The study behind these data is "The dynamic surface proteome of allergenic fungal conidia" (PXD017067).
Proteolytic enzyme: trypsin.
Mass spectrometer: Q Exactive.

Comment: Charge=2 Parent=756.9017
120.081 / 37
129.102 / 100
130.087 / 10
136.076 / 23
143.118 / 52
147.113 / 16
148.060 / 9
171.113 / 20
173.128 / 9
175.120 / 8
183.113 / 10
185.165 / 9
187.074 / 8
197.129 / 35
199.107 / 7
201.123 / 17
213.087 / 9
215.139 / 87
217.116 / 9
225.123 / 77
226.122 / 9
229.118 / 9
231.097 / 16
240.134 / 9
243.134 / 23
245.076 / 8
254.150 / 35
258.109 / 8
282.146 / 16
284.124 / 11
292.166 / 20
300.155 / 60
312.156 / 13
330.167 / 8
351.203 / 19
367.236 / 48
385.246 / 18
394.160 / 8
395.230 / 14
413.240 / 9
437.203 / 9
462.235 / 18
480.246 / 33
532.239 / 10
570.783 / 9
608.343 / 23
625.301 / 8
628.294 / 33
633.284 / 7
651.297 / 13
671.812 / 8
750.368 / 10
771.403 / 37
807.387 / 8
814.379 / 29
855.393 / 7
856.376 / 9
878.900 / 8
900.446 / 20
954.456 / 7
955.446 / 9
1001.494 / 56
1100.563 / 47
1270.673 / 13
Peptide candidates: {"ELGIVTEYKEGFK": 0.99}
Mods: none
Formula: C70H109N15O22
Monoisotopic mass: 1511.7872 Da
Error: +1.1 ppm
Matched intensity: 70%
Backbone bonds with an ion: 10 of 12
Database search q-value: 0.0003
Observed mass: 1511.789 Da
Residues the ladder does not order: E1-L2, G11-F12
Peaks accounted for: immonium F at 120.081, y1-H2O at 129.102, y1-NH3 at 130.087, immonium Y at 136.076, internal-LG-CO at 143.118, y1 at 147.113, internal-LG at 171.113, internal-VT-CO at 173.128, internal-VT-H2O at 183.113, internal-VT at 201.123, internal-TE-H2O at 213.087, a2 at 215.139, b2-H2O at 225.123, internal-TE at 231.097, b2 at 243.134, b3-H2O at 282.146, internal-YK at 292.166, b3 at 300.155, internal-VTE-H2O at 312.156, internal-VTE at 330.167, y3 at 351.203, a4 at 385.246, internal-TEY at 394.160, b4-H2O at 395.230, b4 at 413.240, y4-H2O at 462.235, y4 at 480.246, y5 at 608.343, y6 at 771.403, y7 at 900.446, y8 at 1001.494, y9 at 1100.563, y11 at 1270.673